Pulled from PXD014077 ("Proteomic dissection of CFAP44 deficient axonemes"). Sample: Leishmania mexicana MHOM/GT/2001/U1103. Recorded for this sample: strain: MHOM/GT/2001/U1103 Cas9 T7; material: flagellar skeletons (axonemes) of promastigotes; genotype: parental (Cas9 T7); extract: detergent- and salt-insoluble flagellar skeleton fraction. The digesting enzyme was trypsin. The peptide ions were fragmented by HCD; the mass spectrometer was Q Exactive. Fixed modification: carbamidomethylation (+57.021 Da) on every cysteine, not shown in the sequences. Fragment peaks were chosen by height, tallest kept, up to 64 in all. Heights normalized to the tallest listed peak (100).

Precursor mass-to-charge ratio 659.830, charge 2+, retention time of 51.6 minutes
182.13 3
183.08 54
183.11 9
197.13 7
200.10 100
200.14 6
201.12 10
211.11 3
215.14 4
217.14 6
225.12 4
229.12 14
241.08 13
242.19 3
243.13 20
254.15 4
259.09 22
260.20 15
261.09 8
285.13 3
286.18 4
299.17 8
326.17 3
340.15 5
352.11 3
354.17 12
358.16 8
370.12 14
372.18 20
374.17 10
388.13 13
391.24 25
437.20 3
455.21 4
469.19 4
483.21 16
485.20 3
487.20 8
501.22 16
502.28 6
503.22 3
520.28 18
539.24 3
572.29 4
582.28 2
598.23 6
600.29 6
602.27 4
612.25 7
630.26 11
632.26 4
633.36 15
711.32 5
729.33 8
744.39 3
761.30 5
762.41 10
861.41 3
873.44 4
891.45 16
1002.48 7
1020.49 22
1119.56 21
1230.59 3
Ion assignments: 260.20 -> y(2) +LK, 391.24 -> y(3) +M, 520.28 -> y(4) +E, 633.36 -> y(5) +L, 762.41 -> y(6) +E, 891.45 -> y(7) +E, 1020.49 -> y(8) +E, 1119.56 -> y(9) +V, 200.10 -> b(2) +AQ, 299.17 -> b(3) +V, 242.19 -> y(2)-H2O, 744.39 -> y(6)-H2O, 873.44 -> y(7)-H2O, 1002.48 -> y(8)-H2O, 1230.59 -> y(10)-NH3, 183.08 -> b(2)-NH3, 201.12 -> int(VE-CO), 211.11 -> int(VE-H2O), 215.14 -> int(EL-CO), 225.12 -> int(EL-H2O), 229.12 -> int(VE), 241.08 -> int(EE-H2O), 243.13 -> int(EL), 259.09 -> int(EE), 261.09 -> int(EM), 340.15 -> int(VEE-H2O), 354.17 -> int(EEL-H2O), 358.16 -> int(VEE), 370.12 -> int(EEE-H2O), 372.18 -> int(EEL), 374.17 -> int(LEM), 388.13 -> int(EEE), 487.20 -> int(VEEE), 501.22 -> int(EEEL), 503.22 -> int(ELEM)
Interpretation: AQVEEELEMLK, probability 99%
PTMs: none
Molecular formula: C56H95N13O21S
Calculated monoisotopic mass: 1317.6486 Da
Explained intensity: 78%
Cleavages seen: 8 of 10